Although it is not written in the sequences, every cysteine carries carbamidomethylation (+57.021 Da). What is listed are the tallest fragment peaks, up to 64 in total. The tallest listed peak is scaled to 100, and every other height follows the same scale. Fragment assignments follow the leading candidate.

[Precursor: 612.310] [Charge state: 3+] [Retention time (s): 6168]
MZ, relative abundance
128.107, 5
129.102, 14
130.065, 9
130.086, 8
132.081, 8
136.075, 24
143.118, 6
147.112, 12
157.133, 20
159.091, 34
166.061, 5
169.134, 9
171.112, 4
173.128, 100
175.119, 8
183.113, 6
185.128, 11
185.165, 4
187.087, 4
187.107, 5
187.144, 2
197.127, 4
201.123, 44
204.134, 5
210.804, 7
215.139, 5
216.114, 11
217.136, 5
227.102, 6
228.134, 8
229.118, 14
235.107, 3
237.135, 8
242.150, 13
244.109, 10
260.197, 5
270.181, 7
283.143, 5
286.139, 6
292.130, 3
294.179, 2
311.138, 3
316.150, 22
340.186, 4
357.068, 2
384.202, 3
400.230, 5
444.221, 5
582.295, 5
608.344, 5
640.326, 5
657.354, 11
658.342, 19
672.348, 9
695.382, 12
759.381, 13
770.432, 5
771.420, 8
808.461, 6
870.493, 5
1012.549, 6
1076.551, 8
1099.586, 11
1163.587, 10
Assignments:
147.112  y_1 +K
260.197  y_2 +L
582.295  y_10(2+)
201.123  b_2 +SI
316.150  b_3 +D
672.348  b_6 +LGW
759.381  b_7 +S
1076.551  b_10 +GFI
1163.587  b_11 +S
129.102  y_1-H2O
130.086  y_1-NH3
695.382  y_6-CH4SO
1099.586  y_10-CH4SO
183.113  b_2-H2O
173.128  a_2
143.118  LG-CO internal
171.112  LG internal
216.114  GW-CO internal
229.118  ID internal
244.109  GW internal
286.139  DLG internal
292.130  SGF internal
444.221  LGWS internal
159.091  imm W
Leading candidate: SIDLGWSGFISHQM[Oxidation]LK
Assignment confidence: high, 99%
Alternative assignments: none close
Elemental formula: C83H127N21O24S; Calculated mass: 1833.9084 Da; Backbone bonds with an ion: 8 of 15; Residues whose order the peaks leave open: S1-I2, L4-W6, G8-I10, H12-M14

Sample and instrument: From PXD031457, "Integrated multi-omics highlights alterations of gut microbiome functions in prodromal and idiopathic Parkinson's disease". Multi-omics study (metagenomics, metatranscriptomics, metabolomics and metaproteomics) of fecal microbiomes from people with Parkinson's disease, people with idiopathic REM sleep behaviour disorder (a prodrome of Parkinson's disease) and healthy controls. These runs are label-free metaproteomics of stool samples, aimed at functional differences of the gut microbiome between the groups. The digestion used trypsin. Note that the instrument was Q Exactive HF.